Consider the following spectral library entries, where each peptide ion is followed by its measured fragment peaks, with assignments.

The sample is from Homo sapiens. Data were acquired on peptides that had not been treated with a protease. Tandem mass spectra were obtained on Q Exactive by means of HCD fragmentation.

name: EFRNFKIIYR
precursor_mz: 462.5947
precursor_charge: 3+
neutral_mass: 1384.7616
MZ: [175.119, 177.112, 199.180, 201.087, 231.113, 249.123, 305.636, 321.155, 333.671, 338.182, 341.018, 348.181, 359.028, 382.655, 394.197, 400.127, 429.088, 445.263, 451.266, 456.590, 459.252, 468.258, 497.180, 529.251, 546.314, 547.261, 564.349, 582.268, 610.263, 628.866, 648.324, 666.334, 676.319, 692.443, 694.328, 711.358, 739.305, 804.411, 810.341, 822.424]
int: [255, 56, 78, 62, 48, 65, 60, 109, 59, 309, 47, 119, 175, 53, 82, 51, 151, 63, 922, 199, 160, 135, 76, 160, 69, 151, 999, 46, 129, 68, 177, 222, 272, 95, 231, 90, 82, 72, 75, 246]
annotation: ["y1", null, null, null, null, "a2", null, "y2-NH3", null, "y2", null, null, null, null, null, null, null, null, "y3", "parent-H2O(3+)", "b7-H2O(2+)", "b7(2+)", null, "b4-H2O", "int(RNFK)", "b4", "y4", null, null, "y9(2+)", null, "a5", "b5-H2O", "y5", "b5", null, null, "b6-H2O", null, "b6"]
Probability correct: 99%

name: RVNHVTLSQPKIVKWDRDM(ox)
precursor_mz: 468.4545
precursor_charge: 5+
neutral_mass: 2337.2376
MZ: [185.165, 187.108, 187.144, 213.159, 215.103, 226.154, 240.145, 254.142, 319.697, 354.202, 361.134, 363.212, 370.219, 401.740, 435.232, 445.253, 454.261, 465.051, 479.285, 488.205, 490.251, 507.278, 541.333, 544.622, 578.307, 638.386, 652.346, 721.331, 725.419, 738.288, 759.891, 839.177, 866.381, 889.515, 1177.979, 1357.347, 1603.246, 2070.156, 2133.186, 2279.444]
int: [756, 728, 645, 290, 121, 245, 331, 589, 244, 120, 115, 147, 350, 115, 171, 149, 114, 135, 117, 146, 162, 999, 160, 143, 189, 191, 331, 259, 788, 312, 286, 110, 160, 112, 140, 122, 161, 114, 137, 132]
annotation: ["int(IV-CO)", null, null, "int(IV)", null, "int(PK)", null, "b4(2+)", null, "b6(2+)", "y5-NH3(2+)", null, "b3", "b7-H2O(2+)", "y10(3+)", "b8-H2O(2+)", "b8(2+)", "parent-NH3(5+)", "a4", null, "b4-NH3", "b4", null, "y13(3+)", "y14(3+)", null, "y10(2+)", null, null, "y5", "y12(2+)", null, "y6", null, null, null, null, null, null, null]
Probability correct: 95%